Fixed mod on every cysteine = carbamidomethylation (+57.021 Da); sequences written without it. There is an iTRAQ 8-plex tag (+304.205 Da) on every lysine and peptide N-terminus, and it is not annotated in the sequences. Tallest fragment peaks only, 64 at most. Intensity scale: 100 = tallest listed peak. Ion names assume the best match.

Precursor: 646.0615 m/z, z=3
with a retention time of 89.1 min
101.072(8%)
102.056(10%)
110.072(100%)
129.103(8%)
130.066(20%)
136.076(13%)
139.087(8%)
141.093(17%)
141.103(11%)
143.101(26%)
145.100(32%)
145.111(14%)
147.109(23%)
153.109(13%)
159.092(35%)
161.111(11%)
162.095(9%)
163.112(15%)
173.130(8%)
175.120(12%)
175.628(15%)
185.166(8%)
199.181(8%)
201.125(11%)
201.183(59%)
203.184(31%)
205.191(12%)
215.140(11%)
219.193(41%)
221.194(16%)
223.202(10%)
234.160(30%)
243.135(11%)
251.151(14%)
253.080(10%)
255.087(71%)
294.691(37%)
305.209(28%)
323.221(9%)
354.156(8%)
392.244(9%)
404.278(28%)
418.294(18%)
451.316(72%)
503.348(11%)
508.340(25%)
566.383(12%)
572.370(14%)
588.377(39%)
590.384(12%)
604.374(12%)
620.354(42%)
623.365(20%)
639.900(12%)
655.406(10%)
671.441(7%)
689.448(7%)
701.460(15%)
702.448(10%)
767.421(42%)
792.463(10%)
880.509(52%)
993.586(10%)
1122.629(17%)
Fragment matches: y1 451.316, y2 588.377, y2++ 294.691, y3 701.460, b1 392.244, b3 620.354, b4 767.421, b5 880.509, b6 993.586, b7 1122.629, immonium E 102.056, immonium H 110.072, tag ion 305.209
First choice: SLDFLIELLHK (prob. 99%)
Modifications: only the fixed ones; Chemical formula: C77[13C]14H150N20[15N]2O23; Mass error: -1.4 ppm; Bond coverage: 9 of 10; Protein match: Dynactin subunit 1 (DCTN1, Q14203); Residues whose order the peaks leave open: L2-D3

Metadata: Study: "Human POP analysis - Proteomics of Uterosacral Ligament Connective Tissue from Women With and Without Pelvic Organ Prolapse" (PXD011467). Organism: Homo sapiens. Sample conditions: material: uterosacral ligament connective tissue. Peptides were generated by digestion with trypsin. Measurements were performed with Q Exactive as the instrument.